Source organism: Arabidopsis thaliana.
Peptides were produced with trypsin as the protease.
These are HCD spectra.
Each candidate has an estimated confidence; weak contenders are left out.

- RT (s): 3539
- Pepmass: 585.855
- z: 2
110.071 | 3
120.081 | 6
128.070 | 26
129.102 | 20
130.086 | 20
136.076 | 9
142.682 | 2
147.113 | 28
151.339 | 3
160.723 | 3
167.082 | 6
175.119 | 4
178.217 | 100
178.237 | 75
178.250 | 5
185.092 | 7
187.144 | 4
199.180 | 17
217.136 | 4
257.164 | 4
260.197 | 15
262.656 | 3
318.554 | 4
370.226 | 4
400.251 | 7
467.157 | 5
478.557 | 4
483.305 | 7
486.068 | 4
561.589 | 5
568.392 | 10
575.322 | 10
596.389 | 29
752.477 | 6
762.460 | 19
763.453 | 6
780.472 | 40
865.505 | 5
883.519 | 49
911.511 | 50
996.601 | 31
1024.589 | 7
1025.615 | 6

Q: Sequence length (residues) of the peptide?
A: It has 10 residues.

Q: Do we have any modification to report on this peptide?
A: None.

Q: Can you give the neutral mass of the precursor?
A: In daltons, 1169.695, from (m/z − 1.00728) × 2.

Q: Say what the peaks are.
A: 129.10 y1-H2O | 130.09 y1-NH3 | 147.11 y1 | 167.08 int(PS-H2O) | 185.09 int(PS) | 260.20 y2 | 483.31 b4 | 568.39 a5 | 575.32 y5 | 596.39 b5 | 752.48 a7 | 762.46 b7-H2O | 763.45 b7-NH3 | 780.47 b7 | 883.52 a8 | 911.51 b8 | 996.60 y9-H2O | 1024.59 b9

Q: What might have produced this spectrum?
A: RNVILPSMIK
Confidence: 0.99

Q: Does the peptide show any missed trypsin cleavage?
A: The number of missed sites is 1: after R1.

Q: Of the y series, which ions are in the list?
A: y1, y2 and y5.

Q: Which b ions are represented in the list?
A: b4, b5, b7, b8 and b9.

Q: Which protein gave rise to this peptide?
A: (thale cress) hypothetical protein (AT9943_LOCUS14558, A0A7G2EWL1), residues 31 to 40 (not unique: other genes encoding it, 2).